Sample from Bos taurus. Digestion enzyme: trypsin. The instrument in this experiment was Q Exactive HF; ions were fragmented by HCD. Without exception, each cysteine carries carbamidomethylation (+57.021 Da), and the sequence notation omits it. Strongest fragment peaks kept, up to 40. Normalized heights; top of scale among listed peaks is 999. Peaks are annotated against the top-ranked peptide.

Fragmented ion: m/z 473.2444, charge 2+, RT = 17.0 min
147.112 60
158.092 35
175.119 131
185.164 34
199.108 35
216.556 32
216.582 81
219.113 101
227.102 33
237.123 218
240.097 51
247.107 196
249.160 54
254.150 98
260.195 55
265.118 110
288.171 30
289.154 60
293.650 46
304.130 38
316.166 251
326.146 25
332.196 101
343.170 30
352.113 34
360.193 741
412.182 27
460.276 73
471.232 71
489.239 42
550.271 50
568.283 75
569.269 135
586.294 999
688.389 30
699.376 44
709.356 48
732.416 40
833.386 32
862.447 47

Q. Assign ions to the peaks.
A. 175.119 is y1 +R, 489.239 is y4 +EGQ, 293.650 is y5^2 +P, 699.376 is y6 +I, 862.447 is y7 +Y, 247.107 is b2 +T(-18.01)Y, 360.193 is b3 +I, 586.294 is b5 +PE, 158.092 is y1-17, 343.170 is y3-17, 471.232 is y4-18, 569.269 is y5-17, 568.283 is b5-18, 219.113 is a2, 332.196 is a3, 199.108 is int(PE-28), 227.102 is int(PE), 412.182 is int(PEGQ)

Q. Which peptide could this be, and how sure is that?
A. T(-18.01)YIPEGQR (90%)

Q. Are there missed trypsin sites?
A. The peptide contains none.

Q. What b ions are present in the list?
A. b2, b3 and b5.